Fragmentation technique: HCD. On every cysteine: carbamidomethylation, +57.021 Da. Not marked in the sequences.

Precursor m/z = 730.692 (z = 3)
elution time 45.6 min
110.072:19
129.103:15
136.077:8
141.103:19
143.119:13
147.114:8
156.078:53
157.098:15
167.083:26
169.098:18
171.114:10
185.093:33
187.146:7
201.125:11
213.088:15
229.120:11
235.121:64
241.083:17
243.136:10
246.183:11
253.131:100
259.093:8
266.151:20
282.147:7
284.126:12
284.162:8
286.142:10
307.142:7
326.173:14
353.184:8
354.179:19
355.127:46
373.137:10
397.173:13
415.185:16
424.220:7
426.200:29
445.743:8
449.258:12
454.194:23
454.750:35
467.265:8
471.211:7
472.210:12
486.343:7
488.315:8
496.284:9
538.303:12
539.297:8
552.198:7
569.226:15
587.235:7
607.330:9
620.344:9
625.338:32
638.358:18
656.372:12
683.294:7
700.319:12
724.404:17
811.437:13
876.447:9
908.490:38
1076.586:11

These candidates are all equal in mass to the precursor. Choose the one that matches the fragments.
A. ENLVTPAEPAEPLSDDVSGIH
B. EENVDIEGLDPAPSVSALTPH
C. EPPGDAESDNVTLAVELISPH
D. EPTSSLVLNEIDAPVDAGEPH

B (EENVDIEGLDPAPSVSALTPH). Ion matches (b and y): 2 for A, 16 for B, 2 for C and 3 for D.

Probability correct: 0.99
Fragment annotation: 156.08: y1, 253.13: y2, 354.18: y3, 467.27: y4, 538.30: y5, 625.34: y6, 724.40: y7, 811.44: y8, 908.49: y9, 454.75: y9^2, 1076.59: y11, 259.09: b2, 373.14: b3, 472.21: b4, 587.24: b5, 700.32: b6, 235.12: y2-18, 449.26: y4-18, 607.33: y6-18, 445.74: y9-18^2, 241.08: b2-18, 355.13: b3-18, 454.19: b4-18, 569.23: b5-18, 683.29: b6-17, 141.10: internal-PA-28, 143.12: internal-GL-28, 157.10: internal-PS-28, 167.08: internal-PS-18, 169.10: internal-PA, 171.11: internal-GL, 185.09: internal-PS, 201.13: internal-DI-28, 213.09: internal-DP, 229.12: internal-DI, 243.14: internal-IE, 266.15: internal-PAP, 284.13: internal-DPA, 284.16: internal-PSV, 286.14: internal-GLD, 326.17: internal-LDP, 353.18: internal-PAPS, 415.19: internal-DIEG, 110.07: imm(H)